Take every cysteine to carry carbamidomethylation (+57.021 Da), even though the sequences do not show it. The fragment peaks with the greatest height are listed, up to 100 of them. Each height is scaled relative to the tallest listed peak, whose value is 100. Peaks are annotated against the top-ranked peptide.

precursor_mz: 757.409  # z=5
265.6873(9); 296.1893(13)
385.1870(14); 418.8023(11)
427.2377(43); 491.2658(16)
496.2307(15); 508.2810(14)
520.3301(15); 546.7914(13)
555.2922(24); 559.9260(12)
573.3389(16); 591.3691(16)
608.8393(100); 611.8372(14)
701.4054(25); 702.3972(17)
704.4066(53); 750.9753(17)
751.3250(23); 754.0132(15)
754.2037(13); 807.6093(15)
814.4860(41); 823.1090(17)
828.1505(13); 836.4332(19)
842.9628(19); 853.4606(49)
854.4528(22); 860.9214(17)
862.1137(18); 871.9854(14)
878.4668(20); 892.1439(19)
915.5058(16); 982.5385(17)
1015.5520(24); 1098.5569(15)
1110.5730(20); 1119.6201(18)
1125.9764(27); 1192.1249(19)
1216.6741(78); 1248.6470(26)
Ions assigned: {"573.3389": "y5", "701.4054": "y6 +Q", "814.4860": "y7 +L", "1119.6201": "y10 +GFT", "1216.6741": "y11 +P", "608.8393": "y11^2", "520.3301": "b4", "591.3691": "b5 +A", "296.1893": "b5^2", "853.4606": "b7 +FD", "427.2377": "b7^2", "491.2658": "b8^2 +Q", "555.2922": "b9^2 +Q", "611.8372": "b10^2 +L", "836.4332": "b7-17", "546.7914": "b9-17^2"}
Likeliest peptide: LRLHAFDQQLDLELRPDSSFLAPGFTLQNVGRK isolated at M+1 (confidence 90%)
PTMs: none
Theoretical neutral mass: 3781.0064 Da
Explained intensity: 47%
Bonds covered: 11 of 32
Observed mass: 3782.009 Da (M+1 peak)

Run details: The sample derives from Homo sapiens. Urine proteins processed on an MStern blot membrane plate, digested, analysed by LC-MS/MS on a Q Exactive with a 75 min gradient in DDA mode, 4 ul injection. Recorded for this sample: material: urine; method: MStern blot, Q Exactive, 75 min gradient, DDA. Peptides were generated by digestion with trypsin. Ion dissociation was performed by HCD.